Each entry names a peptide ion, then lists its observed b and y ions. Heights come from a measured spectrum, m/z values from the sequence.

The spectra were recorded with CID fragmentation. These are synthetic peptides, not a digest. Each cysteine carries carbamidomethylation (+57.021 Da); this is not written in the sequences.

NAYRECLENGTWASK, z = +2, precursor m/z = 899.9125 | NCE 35
305.182|11 = y3
349.151|3 = b3
382.190|1 = y7++
454.208|1 = b7++
491.261|19 = y4
503.254|1 = y9++
505.252|9 = b4
518.729|1 = b8++
575.751|4 = b9++
583.269|1 = y10++
592.309|7 = y5
604.262|4 = b10++
634.294|10 = b5
649.330|19 = y6
654.786|4 = b11++
725.841|10 = y12++
747.825|5 = b12++
763.373|38 = y7
783.344|6 = b13++
794.325|15 = b6
807.372|18 = y13++
826.860|5 = b14++
842.891|10 = y14++
892.416|100 = y8
907.409|12 = b7
1005.500|8 = y9
1036.452|58 = b8
1150.495|25 = b9
1165.531|10 = y10
1207.516|13 = b10
1294.573|9 = y11
1308.564|40 = b11
1450.674|5 = y12
1494.643|27 = b12
1565.680|33 = b13
1613.738|1 = y13
1652.712|11 = b14

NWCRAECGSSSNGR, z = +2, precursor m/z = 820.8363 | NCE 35
301.130|13 = b2
346.183|3 = y3
412.669|1 = y8++
433.215|30 = y4
461.160|11 = b3
489.189|5 = b7++
517.700|11 = b8++
520.247|14 = y5
561.216|18 = b9++
607.279|44 = y6
617.261|55 = b4
648.248|11 = b11++
664.301|66 = y7
670.775|23 = y12++
688.298|63 = b5
705.270|10 = b12++
763.815|59 = y13++
824.332|13 = y8
953.374|43 = y9
977.372|17 = b7
1024.411|100 = y10
1034.393|13 = b8
1121.425|27 = b9
1180.512|7 = y11
1208.457|20 = b10
1295.489|17 = b11
1340.543|4 = y12
1409.532|15 = b12
1466.554|38 = b13

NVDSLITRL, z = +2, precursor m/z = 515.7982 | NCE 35
214.119|17 = b2
288.203|8 = y2
308.213|1 = y5++
329.146|4 = b3
389.251|16 = y3
409.243|1 = y7++
416.178|4 = b4
450.251|100 = b8++
458.777|3 = y8++
502.335|26 = y4
529.262|8 = b5
615.419|6 = y5
642.346|9 = b6
702.451|10 = y6
743.393|5 = b7
817.478|58 = y7
899.495|10 = b8
916.546|1 = y8

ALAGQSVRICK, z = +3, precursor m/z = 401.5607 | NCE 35
147.113|1 = y1
185.128|9 = b2
210.617|1 = y3++
256.166|1 = b3
288.668|1 = y4++
307.143|1 = y2
338.202|1 = y5++
381.718|1 = y6++
392.227|1 = b8++
441.246|1 = b5
445.747|1 = y7++
448.769|1 = b9++
474.258|5 = y8++
509.777|100 = y9++
528.278|1 = b6
528.785|1 = b10++
566.319|1 = y10++
627.346|1 = b7
762.429|1 = y6
890.488|1 = y7

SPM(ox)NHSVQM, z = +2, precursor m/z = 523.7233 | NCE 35
150.058|2 = y1
185.092|1 = b2
278.117|19 = y2
292.118|1 = b5++
301.142|1 = y5++
332.127|1 = b3
335.634|1 = b6++
358.163|1 = y6++
377.185|4 = y3
385.169|8 = b7++
431.681|28 = y7++
446.170|3 = b4
449.198|100 = b8++
464.217|4 = y4
480.207|8 = y8++
583.229|8 = b5
601.276|2 = y5
670.261|4 = b6
715.319|3 = y6
769.330|45 = b7
862.355|4 = y7
897.388|15 = b8

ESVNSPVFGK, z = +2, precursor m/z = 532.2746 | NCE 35
204.134|32 = y2
217.082|3 = b2
316.150|2 = b3
351.203|66 = y3
374.703|3 = y7++
424.237|12 = y8++
430.193|4 = b4
450.271|3 = y4
467.753|2 = y9++
517.225|3 = b5
547.324|100 = y5
614.278|1 = b6
634.356|63 = y6
713.346|4 = b7
748.399|49 = y7
847.467|12 = y8
860.415|5 = b8
917.436|1 = b9
934.499|1 = y9

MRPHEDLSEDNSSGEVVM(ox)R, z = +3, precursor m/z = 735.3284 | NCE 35
211.115|1 = y3++
261.634|5 = b4++
288.149|7 = b2
322.154|6 = y2
325.171|2 = y5++
326.155|4 = b5++
383.669|7 = b6++
385.202|3 = b3
421.223|10 = y3
440.211|6 = b7++
440.713|7 = y8++
520.291|18 = y4
522.261|8 = b4
548.248|17 = b9++
555.248|7 = y10++
605.761|46 = b10++
619.770|19 = y11++
649.334|29 = y5
651.303|12 = b5
662.783|68 = b11++
706.299|100 = b12++
706.355|100 = y6
719.828|65 = y13++
749.815|17 = b13++
766.330|8 = b6
777.341|2 = y14++
778.326|9 = b14++
793.387|42 = y7
841.862|18 = y15++
879.414|16 = b7
880.419|30 = y8
892.381|27 = b16++
910.392|9 = y16++
941.915|24 = b17++
958.918|16 = y17++
966.446|6 = b8
994.462|15 = y9
1015.433|18 = b18++
1036.969|5 = y18++
1095.489|8 = b9
1109.489|10 = y10
1210.516|6 = b10
1238.532|3 = y11
1324.559|2 = b11
1325.564|3 = y12
1553.675|1 = y14